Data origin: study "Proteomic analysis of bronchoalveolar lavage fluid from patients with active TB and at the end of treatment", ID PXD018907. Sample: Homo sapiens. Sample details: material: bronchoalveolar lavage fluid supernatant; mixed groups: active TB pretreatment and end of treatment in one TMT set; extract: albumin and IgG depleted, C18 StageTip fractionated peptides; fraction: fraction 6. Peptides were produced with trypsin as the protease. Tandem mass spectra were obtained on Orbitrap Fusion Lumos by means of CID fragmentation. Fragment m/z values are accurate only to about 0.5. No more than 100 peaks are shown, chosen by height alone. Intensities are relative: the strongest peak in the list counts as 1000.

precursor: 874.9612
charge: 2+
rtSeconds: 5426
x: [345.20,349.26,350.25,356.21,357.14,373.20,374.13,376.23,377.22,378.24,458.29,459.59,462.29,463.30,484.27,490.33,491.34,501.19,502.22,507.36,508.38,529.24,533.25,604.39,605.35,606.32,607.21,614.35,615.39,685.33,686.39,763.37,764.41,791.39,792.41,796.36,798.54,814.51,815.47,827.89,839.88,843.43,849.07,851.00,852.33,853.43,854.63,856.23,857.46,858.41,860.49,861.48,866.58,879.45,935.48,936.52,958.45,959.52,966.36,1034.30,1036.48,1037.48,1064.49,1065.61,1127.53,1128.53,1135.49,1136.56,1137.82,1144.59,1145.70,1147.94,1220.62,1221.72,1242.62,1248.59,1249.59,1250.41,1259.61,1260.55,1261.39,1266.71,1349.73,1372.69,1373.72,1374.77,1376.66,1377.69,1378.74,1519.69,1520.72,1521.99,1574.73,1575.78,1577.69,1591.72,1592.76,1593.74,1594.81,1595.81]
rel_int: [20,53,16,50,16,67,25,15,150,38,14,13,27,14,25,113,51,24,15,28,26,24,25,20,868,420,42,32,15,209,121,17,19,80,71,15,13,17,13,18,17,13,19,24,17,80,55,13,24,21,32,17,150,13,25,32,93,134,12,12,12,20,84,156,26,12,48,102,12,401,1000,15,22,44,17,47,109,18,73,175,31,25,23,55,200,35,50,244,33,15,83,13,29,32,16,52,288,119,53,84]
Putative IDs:
  [TMT6plex]-FLDWSGEALQPTR: 0.99
Mass error: -1.0 ppm | Explained intensity: 46% | Cleavages seen: 10 of 12 | Taxon: Homo sapiens | Precursor neutral mass: 1747.908 Da | Termini: one end was not made by the enzyme
Marked peaks:
349.26 a1
356.21 y3-17
357.14 y3-17 iso1
373.20 y3
377.22 b1
378.24 b1 iso1
462.29 a2
484.27 y4-17
490.33 b2
501.19 y4
605.35 b3
606.32 b3 iso1
614.35 y5
615.39 y5 iso1
685.33 y6
686.39 y6 iso1
791.39 b4
853.43 y8-18
860.49 b5-18
861.48 b5-18 iso1
935.48 b6
958.45 y9
1064.49 b7
1127.53 y10-17
1128.53 y10-17 iso1
1135.49 b8
1144.59 y10
1220.62 a9
1248.59 b9
1259.61 y11
1372.69 y12
1376.66 b10
1574.73 b12
1575.78 b12 iso1